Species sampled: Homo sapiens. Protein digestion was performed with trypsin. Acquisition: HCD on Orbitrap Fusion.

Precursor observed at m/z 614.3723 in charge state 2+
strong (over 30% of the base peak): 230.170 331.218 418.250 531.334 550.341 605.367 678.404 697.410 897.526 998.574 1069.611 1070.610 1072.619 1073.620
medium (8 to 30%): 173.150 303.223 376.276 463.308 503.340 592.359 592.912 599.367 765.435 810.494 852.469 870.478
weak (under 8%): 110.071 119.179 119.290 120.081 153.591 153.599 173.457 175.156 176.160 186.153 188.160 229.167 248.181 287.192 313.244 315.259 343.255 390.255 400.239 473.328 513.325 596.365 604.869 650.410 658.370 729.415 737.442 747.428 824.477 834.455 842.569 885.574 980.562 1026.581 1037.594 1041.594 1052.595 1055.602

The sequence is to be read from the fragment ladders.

Converting the precursor at m/z 614.3723 (2+) to neutral mass gives 1226.730 Da.

The y-ion series, read from the C-terminus, with a start of 19.018 (water plus a proton):
y1 376.276: +357.258 = K(+229.16)
y2 463.308: +87.032 = S
y3 550.341: +87.033 = S
y4 697.410: +147.069 = F
y5 810.494: +113.084 = L/I
y6 897.526: +87.032 = S
Gap from the last y ion to MH+: 330.21 = T with the terminal +229.16

b ladder (N-terminus first), start = proton (1.007):
b1 331.218: +330.211 = T with the terminal +229.16
b2 418.250: +87.032 = S
b3 531.334: +113.084 = L/I
b4 678.404: +147.070 = F
b5 765.435: +87.031 = S
b6 852.469: +87.034 = S
Step from the final b ion to the whole peptide (MH+ - H2O): 357.26 = K(+229.16)

The peptide assignment is [+229.1629]-TSLFSSK[+229.1629], for which the calculated mass is 1226.728 Da. Caveat: nothing in these steps tells L from I.

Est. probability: 99%
Fragment annotation:
| m/z | ion |
|---|---|
| 120.081 | immonium F |
| 230.170 | cleaved tag |
| 303.223 | a1+ |
| 331.218 | b1+ |
| 376.276 | y1+ |
| 390.255 | a2+ |
| 400.239 | b2-H2O+ |
| 418.250 | b2+ |
| 463.308 | y2+ |
| 503.340 | a3+ |
| 513.325 | b3-H2O+ |
| 531.334 | b3+ |
| 550.341 | y3+ |
| 605.367 | prec-H2O++ |
| 650.410 | a4+ |
| 678.404 | b4+ |
| 697.410 | y4+ |
| 737.442 | a5+ |
| 747.428 | b5-H2O+ |
| 765.435 | b5+ |
| 810.494 | y5+ |
| 824.477 | a6+ |
| 834.455 | b6-H2O+ |
| 852.469 | b6+ |
| 897.526 | y6+ |